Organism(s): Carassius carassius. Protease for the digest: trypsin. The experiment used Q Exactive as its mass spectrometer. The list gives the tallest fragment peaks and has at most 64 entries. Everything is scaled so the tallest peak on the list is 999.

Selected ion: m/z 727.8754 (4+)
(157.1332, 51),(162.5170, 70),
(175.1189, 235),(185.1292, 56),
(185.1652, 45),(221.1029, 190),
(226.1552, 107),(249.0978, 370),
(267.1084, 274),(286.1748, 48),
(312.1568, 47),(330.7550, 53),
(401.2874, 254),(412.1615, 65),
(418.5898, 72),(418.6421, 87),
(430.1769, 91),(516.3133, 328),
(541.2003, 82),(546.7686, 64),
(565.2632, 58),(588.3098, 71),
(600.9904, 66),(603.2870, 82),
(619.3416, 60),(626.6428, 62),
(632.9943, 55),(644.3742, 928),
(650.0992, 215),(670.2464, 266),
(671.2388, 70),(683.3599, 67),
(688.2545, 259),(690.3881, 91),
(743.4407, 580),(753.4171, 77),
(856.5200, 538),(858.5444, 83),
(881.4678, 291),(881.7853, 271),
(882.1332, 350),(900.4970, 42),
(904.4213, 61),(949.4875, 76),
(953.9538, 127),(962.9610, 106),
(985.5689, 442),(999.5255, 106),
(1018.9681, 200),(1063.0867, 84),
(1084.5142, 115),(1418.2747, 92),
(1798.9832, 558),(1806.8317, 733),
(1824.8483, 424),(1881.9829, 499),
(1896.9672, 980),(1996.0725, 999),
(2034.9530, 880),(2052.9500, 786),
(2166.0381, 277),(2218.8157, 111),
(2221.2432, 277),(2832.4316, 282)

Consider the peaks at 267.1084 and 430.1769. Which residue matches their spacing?
A gap of 163.0685 fits tyrosine (Y), residue mass 163.0633.

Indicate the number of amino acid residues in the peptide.
Number of residues: 24.

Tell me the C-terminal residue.
Residue: arginine (R).

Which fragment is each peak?
y1 (175.1189), y3 (401.2874), y4 (516.3133), y5 (644.3742), y6 (743.4407), y7 (856.5200), y8 (985.5689), y17 (1996.0725), y19 (2221.2432), y22^3+ (881.4678), b2 (267.1084), b3 (430.1769), b5 (688.2545), b15 (1824.8483), b17 (2052.9500), b18 (2166.0381), b2-H2O (249.0978), b3-H2O (412.1615), b4-H2O (541.2003), b5-H2O (670.2464), b15-H2O (1806.8317), b15-NH3^2+ (904.4213), b16-NH3^2+ (953.9538), b17-H2O (2034.9530), int. PK (226.1552)

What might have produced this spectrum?
EHYEEPKLEAVRDNNVELVQDILR (very strong)

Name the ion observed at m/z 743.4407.
m/z 743.4407, ion y6, the last 6 residues (VQDILR), charge 1+.

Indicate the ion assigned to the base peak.
The peak at m/z 1996.0725 is the ion y17, which here means the last 17 residues (LEAVRDNNVELVQDILR), charge 1+.

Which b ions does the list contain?
b2, b3, b5, b15, b17 and b18.